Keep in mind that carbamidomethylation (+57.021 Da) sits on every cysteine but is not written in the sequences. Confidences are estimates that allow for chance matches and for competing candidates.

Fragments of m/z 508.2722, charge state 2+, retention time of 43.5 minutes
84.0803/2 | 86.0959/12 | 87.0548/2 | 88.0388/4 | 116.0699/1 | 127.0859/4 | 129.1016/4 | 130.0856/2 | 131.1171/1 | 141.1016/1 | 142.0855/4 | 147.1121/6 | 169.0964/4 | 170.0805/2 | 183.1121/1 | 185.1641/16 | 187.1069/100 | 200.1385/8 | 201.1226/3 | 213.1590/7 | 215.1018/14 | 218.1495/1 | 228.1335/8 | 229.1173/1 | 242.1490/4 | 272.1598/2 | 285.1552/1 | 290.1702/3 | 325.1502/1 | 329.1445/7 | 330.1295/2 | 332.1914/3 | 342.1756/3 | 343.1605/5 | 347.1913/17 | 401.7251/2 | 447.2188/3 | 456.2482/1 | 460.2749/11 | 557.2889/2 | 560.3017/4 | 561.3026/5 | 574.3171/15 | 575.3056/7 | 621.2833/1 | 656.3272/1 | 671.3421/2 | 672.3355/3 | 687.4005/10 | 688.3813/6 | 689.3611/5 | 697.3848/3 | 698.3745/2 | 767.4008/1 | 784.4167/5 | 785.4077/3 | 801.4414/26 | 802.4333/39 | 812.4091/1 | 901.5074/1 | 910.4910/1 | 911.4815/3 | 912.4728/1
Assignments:
147.1121: y1 +K
574.3171: y5
687.4005: y6 +L
802.4333: y7 +D
901.5074: y8 +V
329.1445: b3 +NVD
129.1016: y1-H2O
130.0856: y1-NH3
557.2889: y5-NH3
784.4167: y7-H2O
785.4077: y7-NH3
87.0548: a1
84.0803: immonium K-NH3
86.0959: immonium L/I
88.0388: immonium D
Possible identities:
- NVDLSKPDK (confidence 99%)
Modified residues: none
Molecular formula: C43H74N12O16
Calculated mass: 1014.5346 Da
Precursor error: -4.7 ppm
Matched intensity: 27%
Bonds covered: 5 of 8
From protein: Helicase HerA central domain-containing protein (HNP86_001297, A0A7J9NZJ9)
Organism: Methanococcus maripaludis

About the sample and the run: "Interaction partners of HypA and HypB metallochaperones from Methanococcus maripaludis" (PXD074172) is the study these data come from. The origin of the sample is Methanococcus maripaludis. The sample: material: Strep-Tactin affinity-purified protein complexes. Proteins were proteolysed with trypsin. The instrument was Orbitrap Fusion Lumos.